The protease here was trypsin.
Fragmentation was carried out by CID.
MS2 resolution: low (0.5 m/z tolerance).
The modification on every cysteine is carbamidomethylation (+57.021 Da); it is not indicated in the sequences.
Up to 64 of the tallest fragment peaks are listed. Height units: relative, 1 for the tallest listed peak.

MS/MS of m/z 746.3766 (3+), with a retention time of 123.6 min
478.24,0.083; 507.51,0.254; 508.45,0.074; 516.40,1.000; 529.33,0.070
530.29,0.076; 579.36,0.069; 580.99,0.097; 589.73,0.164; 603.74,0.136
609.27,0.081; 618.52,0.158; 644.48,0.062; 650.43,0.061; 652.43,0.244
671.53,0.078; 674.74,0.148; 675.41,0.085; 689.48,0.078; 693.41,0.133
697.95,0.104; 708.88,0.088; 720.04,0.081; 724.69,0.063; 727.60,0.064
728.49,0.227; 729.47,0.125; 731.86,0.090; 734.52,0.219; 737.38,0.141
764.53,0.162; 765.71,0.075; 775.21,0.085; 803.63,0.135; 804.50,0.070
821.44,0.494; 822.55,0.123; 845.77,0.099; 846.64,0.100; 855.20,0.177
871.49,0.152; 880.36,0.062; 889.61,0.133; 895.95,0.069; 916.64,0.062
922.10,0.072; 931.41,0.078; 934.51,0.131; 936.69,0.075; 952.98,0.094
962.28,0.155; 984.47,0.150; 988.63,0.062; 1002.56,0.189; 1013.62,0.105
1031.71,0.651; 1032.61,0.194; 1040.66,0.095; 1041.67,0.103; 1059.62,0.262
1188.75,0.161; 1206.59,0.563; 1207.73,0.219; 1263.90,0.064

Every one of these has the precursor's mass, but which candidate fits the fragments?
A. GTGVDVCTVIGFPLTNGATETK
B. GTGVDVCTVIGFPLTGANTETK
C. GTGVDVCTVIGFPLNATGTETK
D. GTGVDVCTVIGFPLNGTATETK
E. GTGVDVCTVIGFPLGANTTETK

E

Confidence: confident
Explained peaks: 478.24 = y4 | 579.36 = y5 | 693.41 = y6 | 764.53 = y7 | 821.44 = y8 | 934.51 = y9 | 1031.71 = y10 | 516.40 = y10 2+ | 618.52 = y12 2+ | 724.69 = y14 2+ | 775.21 = y15 2+ | 855.20 = y16 2+ | 962.28 = y18 2+ | 529.33 = b6 | 689.48 = b7 | 889.61 = b9 | 1002.56 = b10 | 1059.62 = b11 | 530.29 = b11 2+ | 1206.59 = b12 | 652.43 = b13 2+ | 708.88 = b14 2+ | 737.38 = b15 2+ | 916.64 = y9-H2O | 1013.62 = y10-H2O | 728.49 = b15-H2O 2+ | 922.10 = b19-H2O 2+ | 871.49 = b9-H2O or b18-H2O 2+ | 765.71 = y7 iso1 | 822.55 = y8 iso1 | 1032.61 = y10 iso1 | 1207.73 = b12 iso1